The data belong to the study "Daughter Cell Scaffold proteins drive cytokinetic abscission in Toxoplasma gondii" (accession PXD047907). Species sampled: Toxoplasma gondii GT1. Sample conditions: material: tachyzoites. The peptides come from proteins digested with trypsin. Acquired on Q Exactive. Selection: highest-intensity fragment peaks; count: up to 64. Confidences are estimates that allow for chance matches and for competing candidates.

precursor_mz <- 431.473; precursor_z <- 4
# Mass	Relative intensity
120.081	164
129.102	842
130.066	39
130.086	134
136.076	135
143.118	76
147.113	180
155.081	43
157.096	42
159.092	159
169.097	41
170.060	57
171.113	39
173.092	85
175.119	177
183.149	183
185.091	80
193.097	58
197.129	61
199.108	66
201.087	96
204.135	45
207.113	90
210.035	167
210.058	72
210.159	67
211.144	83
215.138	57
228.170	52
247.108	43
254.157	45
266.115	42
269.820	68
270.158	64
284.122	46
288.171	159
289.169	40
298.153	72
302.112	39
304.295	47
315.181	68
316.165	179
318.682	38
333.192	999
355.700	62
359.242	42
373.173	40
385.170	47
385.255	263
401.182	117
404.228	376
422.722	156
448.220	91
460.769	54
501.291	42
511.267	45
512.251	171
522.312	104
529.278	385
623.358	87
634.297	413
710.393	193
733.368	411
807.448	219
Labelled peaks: 175.119 y1 +R, 385.255 y3 +PI, 522.312 y4 +H, 623.358 y5 +T, 710.393 y6 +S, 355.700 y6 2+, 807.448 y7 +P, 404.228 y7 2+, 269.820 y7 3+, 460.769 y8 2+ +L, 173.092 b2 +AT, 155.081 b2-H2O, 284.122 b3-H2O, 385.170 b4-H2O, 373.173 internal TAEA
Match: ATETAEAELPSTHPIR
Confidence in the match: very high
Other contenders: nothing close
Modifications: none; Formula: C73H119N21O27; Calculated mass: 1721.8584 Da; Matched intensity: 22%; Cleavages seen: 8 of 15; Species: Toxoplasma gondii; Measured neutral mass: 1721.863 Da